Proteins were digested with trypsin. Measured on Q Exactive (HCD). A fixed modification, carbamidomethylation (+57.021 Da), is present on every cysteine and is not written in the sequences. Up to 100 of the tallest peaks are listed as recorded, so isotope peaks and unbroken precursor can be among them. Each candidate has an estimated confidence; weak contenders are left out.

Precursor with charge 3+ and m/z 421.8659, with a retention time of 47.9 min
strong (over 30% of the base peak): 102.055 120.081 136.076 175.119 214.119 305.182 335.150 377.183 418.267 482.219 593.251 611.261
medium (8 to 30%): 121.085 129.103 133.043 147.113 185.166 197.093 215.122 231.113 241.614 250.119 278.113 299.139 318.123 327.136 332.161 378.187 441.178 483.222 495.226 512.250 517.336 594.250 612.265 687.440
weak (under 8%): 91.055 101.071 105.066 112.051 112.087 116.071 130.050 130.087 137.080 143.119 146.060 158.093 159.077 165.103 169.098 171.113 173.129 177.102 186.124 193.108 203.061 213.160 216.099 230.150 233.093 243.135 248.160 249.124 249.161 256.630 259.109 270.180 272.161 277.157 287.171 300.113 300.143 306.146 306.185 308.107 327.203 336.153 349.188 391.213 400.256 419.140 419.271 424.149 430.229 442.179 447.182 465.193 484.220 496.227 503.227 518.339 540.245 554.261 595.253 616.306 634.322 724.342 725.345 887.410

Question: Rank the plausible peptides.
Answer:
- VNYYLEFCR, 0.99

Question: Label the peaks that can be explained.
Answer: 102.06: imm. E, 112.09: imm. R-NH3, 120.08: imm. F, 121.09: imm. F iso1, 133.04: imm. C(cam), 136.08: imm. Y, 137.08: imm. Y iso1, 158.09: y1-NH3, 175.12: y1, 186.12: a2, 197.09: b2-NH3, 214.12: b2, 215.12: b2 iso1, 241.61: y3^2+, 243.14: LE internal, 249.16: YL-CO internal, 250.12: NY-CO internal, 277.16: YL internal, 278.11: NY internal, 299.14: YY-CO internal, 300.14: YY-CO internal iso1, 308.11: FC internal, 318.12: y2-NH3, 327.14: YY internal, 335.15: y2, 336.15: y2 iso1, 349.19: a3, 377.18: b3, 378.19: b3 iso1, 441.18: NYY internal, 442.18: NYY internal iso1, 465.19: y3-NH3, 482.22: y3, 483.22: y3 iso1, 512.25: a4, 540.25: b4, 554.26: NYYL internal, 593.25: y4-H2O, 594.25: y4-H2O iso1, 595.25: y4-H2O iso2, 611.26: y4, 612.27: y4 iso1, 724.34: y5, 725.35: y5 iso1, 887.41: y6
Probably mixed in: ISQTFGLVIGTK (3+, m/z 421.92): 147.11: y1, 248.16: y2, 305.18: y3, 418.27: y4, 430.23: b4, 517.34: y5, 634.32: b6, 687.44: y7